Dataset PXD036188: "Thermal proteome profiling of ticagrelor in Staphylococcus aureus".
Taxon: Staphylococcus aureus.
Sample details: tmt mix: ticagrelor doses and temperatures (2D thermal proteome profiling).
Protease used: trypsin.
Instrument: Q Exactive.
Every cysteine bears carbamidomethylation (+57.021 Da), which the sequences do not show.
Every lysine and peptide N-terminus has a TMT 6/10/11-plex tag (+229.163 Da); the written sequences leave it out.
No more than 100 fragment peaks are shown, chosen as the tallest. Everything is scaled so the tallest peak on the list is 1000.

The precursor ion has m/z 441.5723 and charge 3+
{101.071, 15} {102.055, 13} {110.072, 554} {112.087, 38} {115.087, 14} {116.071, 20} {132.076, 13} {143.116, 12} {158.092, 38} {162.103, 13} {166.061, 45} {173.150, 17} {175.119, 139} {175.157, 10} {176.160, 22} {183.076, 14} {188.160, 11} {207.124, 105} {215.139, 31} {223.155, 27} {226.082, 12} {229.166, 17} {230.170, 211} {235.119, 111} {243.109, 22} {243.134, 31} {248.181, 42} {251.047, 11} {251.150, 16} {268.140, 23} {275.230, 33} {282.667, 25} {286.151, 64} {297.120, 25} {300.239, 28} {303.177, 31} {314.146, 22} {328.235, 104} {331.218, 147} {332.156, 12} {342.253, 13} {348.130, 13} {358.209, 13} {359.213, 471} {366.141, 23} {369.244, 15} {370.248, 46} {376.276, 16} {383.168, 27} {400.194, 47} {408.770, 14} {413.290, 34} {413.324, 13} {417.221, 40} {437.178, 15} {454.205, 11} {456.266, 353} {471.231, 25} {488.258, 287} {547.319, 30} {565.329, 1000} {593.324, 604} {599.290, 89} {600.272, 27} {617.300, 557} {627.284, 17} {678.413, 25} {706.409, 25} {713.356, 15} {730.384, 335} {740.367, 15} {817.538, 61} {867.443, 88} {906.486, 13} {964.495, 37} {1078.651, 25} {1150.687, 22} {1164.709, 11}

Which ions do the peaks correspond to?
y1 +R (175.12); y2 +Q (303.18); y3 +N (417.22); y4 +A (488.26); y5 +E (617.30); y6 +I (730.38); y7 +H (867.44); y8 +P (964.50); b1 +E (359.21); b2 +P (456.27); b3 +H (593.32); b4 +I (706.41); b6 +EA (906.49); y1-NH3 (158.09); y2-NH3 (286.15); y3-NH3 (400.19); y4-NH3 (471.23); y5-H2O (599.29); y5-NH3 (600.27); y6-NH3 (713.36); a1 (331.22); a3 (565.33); a4 (678.41); int(PH-CO) (207.12); int(IE-CO) (215.14); int(HI-CO) (223.16); int(PH) (235.12); int(NQ) (243.11); int(IE) (243.13); int(HI) (251.15); int(ANQ) (314.15); Imm-Q (101.07); Imm-E (102.06); Imm-H (110.07); Imm-R-NH3 (112.09); whole tag (230.17)

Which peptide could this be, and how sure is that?
EPHIEANQR
Estimated probability: 99%
Close rivals: nothing close

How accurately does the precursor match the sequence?
Theoretical m/z = 441.5720, thus error = +0.7 ppm.

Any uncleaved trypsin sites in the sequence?
It has none.

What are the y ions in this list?
y1, y2, y3, y4, y5, y6, y7 and y8.

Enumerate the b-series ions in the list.
b1, b2, b3, b4 and b6.